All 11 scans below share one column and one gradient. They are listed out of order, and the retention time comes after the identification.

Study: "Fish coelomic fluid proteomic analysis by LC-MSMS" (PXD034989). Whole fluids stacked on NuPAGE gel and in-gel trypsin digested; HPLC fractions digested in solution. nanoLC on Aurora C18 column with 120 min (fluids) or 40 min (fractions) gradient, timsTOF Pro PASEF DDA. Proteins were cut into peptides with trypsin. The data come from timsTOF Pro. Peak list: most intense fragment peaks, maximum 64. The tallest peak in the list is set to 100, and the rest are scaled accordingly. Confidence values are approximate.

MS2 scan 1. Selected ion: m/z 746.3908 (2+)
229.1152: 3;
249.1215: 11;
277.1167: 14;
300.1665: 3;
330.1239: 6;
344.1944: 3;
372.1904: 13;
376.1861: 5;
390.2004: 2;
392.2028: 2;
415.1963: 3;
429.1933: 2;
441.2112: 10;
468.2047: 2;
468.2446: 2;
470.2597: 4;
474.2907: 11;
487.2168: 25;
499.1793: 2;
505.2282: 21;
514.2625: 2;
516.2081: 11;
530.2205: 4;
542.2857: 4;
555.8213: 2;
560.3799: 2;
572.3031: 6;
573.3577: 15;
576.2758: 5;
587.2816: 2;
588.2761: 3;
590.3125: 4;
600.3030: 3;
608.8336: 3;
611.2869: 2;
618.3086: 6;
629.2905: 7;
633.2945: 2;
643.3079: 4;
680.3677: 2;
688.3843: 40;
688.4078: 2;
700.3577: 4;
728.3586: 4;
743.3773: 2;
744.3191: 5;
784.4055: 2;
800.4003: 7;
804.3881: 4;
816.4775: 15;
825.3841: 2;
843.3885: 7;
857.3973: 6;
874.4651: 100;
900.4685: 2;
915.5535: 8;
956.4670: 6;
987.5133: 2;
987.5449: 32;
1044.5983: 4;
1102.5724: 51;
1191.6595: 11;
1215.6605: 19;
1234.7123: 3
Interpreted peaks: 474.2907 = y4, 573.3577 = y5 +V, 688.3843 = y6 +D, 874.4651 = y7 +W, 987.5449 = y8 +I, 1102.5724 = y9 +D, 1215.6605 = y10 +L, 277.1167 = b2 +EF, 390.2004 = b3 +L, 505.2282 = b4 +D, 618.3086 = b5 +I, 804.3881 = b6 +W, 372.1904 = b3-H2O, 487.2168 = b4-H2O, 600.3030 = b5-H2O, 249.1215 = a2, 590.3125 = a5, 229.1152 = int LD, 300.1665 = int IW, 376.1861 = int FLD, 415.1963 = int DIW, 429.1933 = int DVDV, 514.2625 = int IWDV, 516.2081 = int WDVD, 530.2205 = int DIWD
Match: EFLDIWDVDVLK - 99%
Eluted at 95.0 min

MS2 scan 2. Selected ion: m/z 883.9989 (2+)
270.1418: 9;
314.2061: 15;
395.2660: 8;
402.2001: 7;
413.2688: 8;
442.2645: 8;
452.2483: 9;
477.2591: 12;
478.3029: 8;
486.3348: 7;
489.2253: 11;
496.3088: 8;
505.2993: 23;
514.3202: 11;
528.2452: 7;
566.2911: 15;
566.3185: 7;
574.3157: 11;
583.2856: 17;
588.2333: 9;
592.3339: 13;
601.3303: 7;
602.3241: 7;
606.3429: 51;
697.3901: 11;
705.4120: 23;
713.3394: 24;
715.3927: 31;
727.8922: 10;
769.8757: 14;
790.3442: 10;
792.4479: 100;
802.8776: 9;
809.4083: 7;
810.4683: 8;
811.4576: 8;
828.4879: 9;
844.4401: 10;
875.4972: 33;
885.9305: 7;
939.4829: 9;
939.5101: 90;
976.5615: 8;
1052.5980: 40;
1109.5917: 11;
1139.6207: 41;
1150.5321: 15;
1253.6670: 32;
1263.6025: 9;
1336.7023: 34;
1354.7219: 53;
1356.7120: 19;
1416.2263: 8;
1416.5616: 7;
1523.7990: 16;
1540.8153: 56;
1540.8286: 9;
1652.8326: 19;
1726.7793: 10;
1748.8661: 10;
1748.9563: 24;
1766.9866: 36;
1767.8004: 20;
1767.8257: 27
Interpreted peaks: 505.2993 = y5, 606.3429 = y6 +T, 705.4120 = y7 +V, 792.4479 = y8 +S, 939.5101 = y9 +F, 1052.5980 = y10 +L, 1139.6207 = y11 +S, 1253.6670 = y12 +N, 1354.7219 = y13 +T, 1540.8153 = y15 +SV, 314.2061 = b3 +LIS, 413.2688 = b4 +V, 514.3202 = b5 +T, 715.3927 = b7 +NS, 828.4879 = b8 +L, 1336.7023 = y13-H2O, 1523.7990 = y15-NH3, 395.2660 = b4-H2O, 496.3088 = b5-H2O, 697.3901 = b7-H2O, 810.4683 = b8-H2O, 811.4576 = b8-NH3, 875.4972 = p-NH3²⁺, 1766.9866 = p
Match: LISVTNSLFSVTGTVTK - 99%
Eluted at 80.0 min

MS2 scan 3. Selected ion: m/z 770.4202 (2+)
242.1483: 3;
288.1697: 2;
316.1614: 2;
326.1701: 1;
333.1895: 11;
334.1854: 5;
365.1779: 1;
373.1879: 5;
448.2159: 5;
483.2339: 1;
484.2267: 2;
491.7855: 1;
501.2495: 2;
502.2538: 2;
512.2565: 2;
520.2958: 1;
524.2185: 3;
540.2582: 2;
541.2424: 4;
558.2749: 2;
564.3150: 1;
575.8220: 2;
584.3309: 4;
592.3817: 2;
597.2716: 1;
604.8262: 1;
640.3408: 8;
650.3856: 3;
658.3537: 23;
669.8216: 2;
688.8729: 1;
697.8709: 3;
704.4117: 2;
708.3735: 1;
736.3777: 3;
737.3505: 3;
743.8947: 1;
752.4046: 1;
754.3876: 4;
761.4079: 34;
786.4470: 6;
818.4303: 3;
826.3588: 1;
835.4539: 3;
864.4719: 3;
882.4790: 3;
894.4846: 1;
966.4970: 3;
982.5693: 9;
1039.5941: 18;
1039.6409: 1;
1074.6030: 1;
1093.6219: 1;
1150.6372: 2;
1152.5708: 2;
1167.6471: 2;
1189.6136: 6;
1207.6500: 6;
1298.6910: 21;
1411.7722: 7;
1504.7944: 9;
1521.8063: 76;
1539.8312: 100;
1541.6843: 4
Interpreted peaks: 333.1895 = y2 +WK, 448.2159 = y3 +D, 658.3537 = y5 +PL, 786.4470 = y6 +K, 982.5693 = y8 +PV, 491.7855 = y8²⁺, 1039.5941 = y9 +G, 520.2958 = y9²⁺, 1167.6471 = y10 +Q, 584.3309 = y10²⁺, 1298.6910 = y11 +M, 1411.7722 = y12 +L, 242.1483 = b2 +QL, 373.1879 = b3 +M, 501.2495 = b4 +Q, 558.2749 = b5 +G, 754.3876 = b7 +PV, 882.4790 = b8 +K, 1207.6500 = b11 +PLD, 316.1614 = y2-NH3, 640.3408 = y5-H2O, 1150.6372 = y10-NH3, 575.8220 = y10-NH3²⁺, 697.8709 = y12-NH3²⁺, 483.2339 = b4-H2O, 484.2267 = b4-NH3, 540.2582 = b5-H2O, 541.2424 = b5-NH3, 736.3777 = b7-H2O, 737.3505 = b7-NH3, 864.4719 = b8-H2O, 1074.6030 = b10-H2O, 761.4079 = p-H2O²⁺, 1539.8312 = p, 326.1701 = int PLD, 650.3856 = int PVKPLD
Match: QLMQGPVKPLDWK - 99%
Eluted at 54.8 min

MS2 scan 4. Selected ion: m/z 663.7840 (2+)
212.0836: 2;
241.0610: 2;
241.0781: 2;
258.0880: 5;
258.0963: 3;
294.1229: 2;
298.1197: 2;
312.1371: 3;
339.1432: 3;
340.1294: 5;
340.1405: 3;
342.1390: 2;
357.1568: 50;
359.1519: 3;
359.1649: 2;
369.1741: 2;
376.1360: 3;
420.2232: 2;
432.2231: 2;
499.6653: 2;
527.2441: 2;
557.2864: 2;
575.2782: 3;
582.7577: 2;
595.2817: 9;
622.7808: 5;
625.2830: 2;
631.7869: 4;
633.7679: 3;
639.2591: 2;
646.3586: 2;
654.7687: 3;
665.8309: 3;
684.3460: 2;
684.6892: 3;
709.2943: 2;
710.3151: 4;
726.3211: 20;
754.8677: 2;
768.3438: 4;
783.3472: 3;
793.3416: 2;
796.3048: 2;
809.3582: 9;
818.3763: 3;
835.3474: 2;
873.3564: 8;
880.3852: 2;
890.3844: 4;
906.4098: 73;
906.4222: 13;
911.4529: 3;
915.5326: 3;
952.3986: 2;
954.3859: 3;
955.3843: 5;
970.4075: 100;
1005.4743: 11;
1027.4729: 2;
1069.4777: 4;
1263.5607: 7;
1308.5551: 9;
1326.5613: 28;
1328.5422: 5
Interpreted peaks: 432.2231 = y3 +QER, 595.2817 = y4 +Y, 726.3211 = y5 +M, 873.3564 = y6 +M[+15.9949], 970.4075 = y7 +P, 1069.4777 = y8 +V, 258.0880 = b2 +C[+57.0215]P, 357.1568 = b3 +V, 709.2943 = y5-NH3, 809.3582 = y6-CH4SO, 906.4098 = y7-CH4SO, 952.3986 = y7-H2O, 1005.4743 = y8-CH4SO, 339.1432 = b3-H2O, 631.7869 = p-CH4SO²⁺, 1326.5613 = p, 376.1360 = int PM[+15.9949]M
Match: C[+57.0215]PVPM[+15.9949]MYQER - 98%
Eluted at 31.4 min

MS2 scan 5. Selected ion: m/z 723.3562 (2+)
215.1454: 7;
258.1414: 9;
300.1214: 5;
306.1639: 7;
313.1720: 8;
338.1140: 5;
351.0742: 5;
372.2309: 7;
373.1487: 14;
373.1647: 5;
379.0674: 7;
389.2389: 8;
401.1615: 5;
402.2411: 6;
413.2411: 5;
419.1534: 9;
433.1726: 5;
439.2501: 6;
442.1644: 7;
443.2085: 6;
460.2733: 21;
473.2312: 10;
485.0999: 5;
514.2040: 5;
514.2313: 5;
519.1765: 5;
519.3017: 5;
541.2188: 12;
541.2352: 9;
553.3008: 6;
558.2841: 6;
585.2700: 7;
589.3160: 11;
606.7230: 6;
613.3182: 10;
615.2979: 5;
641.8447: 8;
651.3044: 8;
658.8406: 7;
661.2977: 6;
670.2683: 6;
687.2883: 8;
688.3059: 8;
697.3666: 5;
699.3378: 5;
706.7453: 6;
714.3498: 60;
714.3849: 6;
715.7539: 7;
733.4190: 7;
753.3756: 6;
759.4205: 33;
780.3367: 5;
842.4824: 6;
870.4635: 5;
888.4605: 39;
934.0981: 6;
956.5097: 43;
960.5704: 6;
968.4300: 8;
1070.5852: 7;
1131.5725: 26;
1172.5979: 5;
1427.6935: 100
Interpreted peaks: 389.2389 = y3 +LEK, 460.2733 = y4 +A, 589.3160 = y5 +E, 759.4205 = y7 +AV, 888.4605 = y8 +E, 1131.5725 = y10 +GW, 687.2883 = b5, 258.1414 = y2-H2O, 870.4635 = y8-H2O, 541.2188 = b4-NH3, 670.2683 = b5-NH3, 968.4300 = b8-H2O, 714.3498 = p-H2O²⁺, 373.1487 = int GWE, 443.2085 = int EALE
Match: QWGWEAVEALEK - 99%
Eluted at 76.7 min

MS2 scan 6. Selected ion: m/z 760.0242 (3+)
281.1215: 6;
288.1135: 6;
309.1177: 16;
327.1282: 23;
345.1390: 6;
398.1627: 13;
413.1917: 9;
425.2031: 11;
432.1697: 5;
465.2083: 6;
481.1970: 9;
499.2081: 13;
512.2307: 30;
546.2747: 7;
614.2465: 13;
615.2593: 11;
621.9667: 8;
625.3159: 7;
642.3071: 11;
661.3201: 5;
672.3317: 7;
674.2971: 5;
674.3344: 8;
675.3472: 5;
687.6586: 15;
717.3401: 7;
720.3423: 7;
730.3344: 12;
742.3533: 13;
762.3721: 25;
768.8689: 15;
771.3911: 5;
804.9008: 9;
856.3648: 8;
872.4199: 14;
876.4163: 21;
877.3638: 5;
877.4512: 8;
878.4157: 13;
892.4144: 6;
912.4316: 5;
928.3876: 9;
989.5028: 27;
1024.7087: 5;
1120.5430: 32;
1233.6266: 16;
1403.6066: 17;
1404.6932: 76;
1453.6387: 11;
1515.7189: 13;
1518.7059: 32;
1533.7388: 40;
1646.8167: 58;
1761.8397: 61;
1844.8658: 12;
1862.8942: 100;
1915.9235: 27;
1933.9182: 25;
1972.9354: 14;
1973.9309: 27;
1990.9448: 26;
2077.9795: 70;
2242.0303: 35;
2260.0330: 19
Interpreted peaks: 425.2031 = y3 +YDK, 512.2307 = y4 +S, 625.3159 = y5 +L, 762.3721 = y6 +H, 876.4163 = y7 +N, 989.5028 = y8 +L, 1120.5430 = y9 +M, 1233.6266 = y10 +L, 674.3344 = y11²⁺ +N, 1404.6932 = y12 +G, 1533.7388 = y13 +E, 1646.8167 = y14 +L, 1761.8397 = y15 +D, 1862.8942 = y16 +T, 1933.9182 = y17 +A, 1990.9448 = y18 +G, 2077.9795 = y19 +S, 288.1135 = b3 +EAS, 345.1390 = b4 +G, 1515.7189 = y13-H2O, 872.4199 = y15-H2O²⁺, 1844.8658 = y16-H2O, 1915.9235 = y17-H2O, 1972.9354 = y18-H2O, 1973.9309 = y18-NH3, 327.1282 = b4-H2O, 398.1627 = b5-H2O, 499.2081 = b6-H2O, 614.2465 = b7-H2O, 856.3648 = b9-H2O
Match: EASGATDLEGNLMLNHLSYDK - 99%
Eluted at 66.9 min

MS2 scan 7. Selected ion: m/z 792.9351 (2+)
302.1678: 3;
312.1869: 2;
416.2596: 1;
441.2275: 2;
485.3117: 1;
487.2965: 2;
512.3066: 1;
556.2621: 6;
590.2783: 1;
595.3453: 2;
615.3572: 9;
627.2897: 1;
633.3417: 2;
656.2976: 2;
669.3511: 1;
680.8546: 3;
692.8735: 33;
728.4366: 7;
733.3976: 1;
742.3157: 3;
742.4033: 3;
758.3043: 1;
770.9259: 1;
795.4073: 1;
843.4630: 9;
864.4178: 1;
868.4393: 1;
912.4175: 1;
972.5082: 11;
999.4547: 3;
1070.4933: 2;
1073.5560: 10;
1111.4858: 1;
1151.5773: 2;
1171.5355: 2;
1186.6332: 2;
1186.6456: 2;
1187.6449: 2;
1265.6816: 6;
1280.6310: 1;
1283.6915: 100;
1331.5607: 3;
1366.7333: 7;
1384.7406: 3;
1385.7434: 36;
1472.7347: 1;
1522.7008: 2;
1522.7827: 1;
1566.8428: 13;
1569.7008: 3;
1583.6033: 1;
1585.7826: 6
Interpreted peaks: 416.2596 = y3 +QIR, 487.2965 = y4 +A, 615.3572 = y5 +Q, 728.4366 = y6 +L, 843.4630 = y7 +D, 972.5082 = y8 +E, 1073.5560 = y9 +T, 1186.6456 = y10 +L, 1283.6915 = y11 +P, 1384.7406 = y12 +T, 692.8735 = y12²⁺, 302.1678 = b3 +TVT, 512.3066 = b5 +PL, 742.4033 = b7 +TE, 1265.6816 = y11-H2O, 633.3417 = y11-H2O²⁺, 1366.7333 = y12-H2O, 733.3976 = y13-H2O²⁺, 595.3453 = b6-H2O, 1151.5773 = b11-H2O, 1280.6310 = b12-NH3, 556.2621 = int PLTED, 1187.6449 = y10+i
Match: TVTPLTEDLQAQIR - 99%
Eluted at 63.6 min

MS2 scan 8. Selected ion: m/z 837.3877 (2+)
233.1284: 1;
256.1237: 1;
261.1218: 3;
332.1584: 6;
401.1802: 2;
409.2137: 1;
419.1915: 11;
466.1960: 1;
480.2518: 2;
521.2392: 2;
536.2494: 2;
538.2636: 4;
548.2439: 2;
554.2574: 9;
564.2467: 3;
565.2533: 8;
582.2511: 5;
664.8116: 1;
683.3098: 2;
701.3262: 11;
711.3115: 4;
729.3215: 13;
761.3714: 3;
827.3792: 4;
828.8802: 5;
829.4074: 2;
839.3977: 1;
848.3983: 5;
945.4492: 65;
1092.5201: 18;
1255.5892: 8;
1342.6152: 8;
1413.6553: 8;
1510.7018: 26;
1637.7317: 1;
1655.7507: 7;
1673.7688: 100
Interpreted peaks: 409.2137 = y3 +YAR, 480.2518 = y4 +A, 761.3714 = y7 +SGH, 848.3983 = y8 +S, 945.4492 = y9 +P, 1092.5201 = y10 +F, 1255.5892 = y11 +Y, 1342.6152 = y12 +S, 1413.6553 = y13 +A, 1510.7018 = y14 +P, 261.1218 = b2 +YP, 332.1584 = b3 +A, 419.1915 = b4 +S, 582.2511 = b5 +Y, 729.3215 = b6 +F, 401.1802 = b4-H2O, 564.2467 = b5-H2O, 711.3115 = b6-H2O, 233.1284 = a2, 554.2574 = a5, 701.3262 = a6, 828.8802 = p-NH3²⁺, 1673.7688 = p
Match: YPASYFPSSGHAYAR - 99%
Eluted at 36.5 min

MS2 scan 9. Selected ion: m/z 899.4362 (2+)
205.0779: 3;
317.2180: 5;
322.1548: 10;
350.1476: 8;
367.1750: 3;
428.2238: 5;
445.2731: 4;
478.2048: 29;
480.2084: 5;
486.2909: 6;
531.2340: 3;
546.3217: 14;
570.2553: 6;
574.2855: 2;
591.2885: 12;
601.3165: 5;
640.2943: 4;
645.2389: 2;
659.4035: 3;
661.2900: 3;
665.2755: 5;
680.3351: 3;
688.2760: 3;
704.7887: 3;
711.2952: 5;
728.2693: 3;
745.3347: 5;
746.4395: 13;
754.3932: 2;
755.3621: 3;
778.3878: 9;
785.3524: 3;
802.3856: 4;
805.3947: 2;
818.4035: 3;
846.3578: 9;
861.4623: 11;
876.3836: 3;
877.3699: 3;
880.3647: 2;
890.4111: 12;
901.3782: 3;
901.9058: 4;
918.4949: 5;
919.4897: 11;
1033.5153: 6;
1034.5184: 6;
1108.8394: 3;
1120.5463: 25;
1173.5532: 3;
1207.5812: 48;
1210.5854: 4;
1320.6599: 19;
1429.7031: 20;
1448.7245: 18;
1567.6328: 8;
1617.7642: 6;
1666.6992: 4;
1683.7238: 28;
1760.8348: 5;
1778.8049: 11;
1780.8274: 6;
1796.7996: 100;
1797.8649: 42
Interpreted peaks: 317.2180 = y3 +GIK, 861.4623 = y8, 918.4949 = y9 +G, 1033.5153 = y10 +D, 1120.5463 = y11 +S, 1207.5812 = y12 +S, 1320.6599 = y13 +L, 1448.7245 = y14 +Q, 350.1476 = b2 +YW, 478.2048 = b3 +Q, 591.2885 = b4 +L, 1617.7642 = y15-NH3, 661.2900 = b5-NH3, 322.1548 = a2, 1797.8649 = p, 1034.5184 = y10+i
Match: YWQLSSDGNSLTEGIK - 99%
Eluted at 67.2 min

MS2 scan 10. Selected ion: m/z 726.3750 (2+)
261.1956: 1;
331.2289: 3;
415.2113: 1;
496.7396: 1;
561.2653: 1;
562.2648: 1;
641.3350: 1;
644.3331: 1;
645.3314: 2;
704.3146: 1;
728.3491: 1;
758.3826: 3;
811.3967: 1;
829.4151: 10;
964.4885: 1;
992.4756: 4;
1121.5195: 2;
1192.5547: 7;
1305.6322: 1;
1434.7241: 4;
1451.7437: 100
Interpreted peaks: 331.2289 = y3 +ALK, 644.3331 = b6, 758.3826 = b7 +N, 829.4151 = b8 +A, 415.2113 = b8²⁺, 992.4756 = b9 +Y, 496.7396 = b9²⁺, 1121.5195 = b10 +E, 561.2653 = b10²⁺, 1192.5547 = b11 +A, 1305.6322 = b12 +L, 811.3967 = b8-H2O, 1451.7437 = p
Match: RALSTDNAYEALK - 99%
Eluted at 31.0 min

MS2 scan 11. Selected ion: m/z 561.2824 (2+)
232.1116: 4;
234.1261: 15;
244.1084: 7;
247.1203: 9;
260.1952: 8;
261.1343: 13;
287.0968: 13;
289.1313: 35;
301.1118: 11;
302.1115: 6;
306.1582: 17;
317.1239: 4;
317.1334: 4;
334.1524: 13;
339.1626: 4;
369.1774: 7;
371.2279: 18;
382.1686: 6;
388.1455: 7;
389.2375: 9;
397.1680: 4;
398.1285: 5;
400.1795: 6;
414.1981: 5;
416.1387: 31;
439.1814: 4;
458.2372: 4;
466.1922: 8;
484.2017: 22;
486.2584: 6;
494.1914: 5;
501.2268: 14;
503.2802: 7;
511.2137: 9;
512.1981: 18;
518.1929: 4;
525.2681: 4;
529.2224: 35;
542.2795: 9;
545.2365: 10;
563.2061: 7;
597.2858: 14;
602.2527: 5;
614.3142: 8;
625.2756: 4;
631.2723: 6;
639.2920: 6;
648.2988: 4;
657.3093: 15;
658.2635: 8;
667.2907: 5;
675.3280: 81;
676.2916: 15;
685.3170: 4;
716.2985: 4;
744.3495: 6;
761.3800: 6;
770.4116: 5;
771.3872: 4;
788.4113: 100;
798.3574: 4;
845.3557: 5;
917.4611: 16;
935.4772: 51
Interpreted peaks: 260.1952 = y2 +LK, 389.2375 = y3 +E, 503.2802 = y4 +N, 675.3280 = y6 +DG, 788.4113 = y7 +L, 935.4772 = y8 +F, 334.1524 = b2 +WF, 371.2279 = y3-H2O, 486.2584 = y4-NH3, 771.3872 = y7-NH3, 917.4611 = y8-H2O, 716.2985 = b6-NH3, 306.1582 = a2, 287.0968 = int DGN, 301.1118 = int GNE, 400.1795 = int LDGN, 414.1981 = int GNEL, 416.1387 = int DGNE
Match: WFLDGNELK - 99%
Eluted at 66.1 min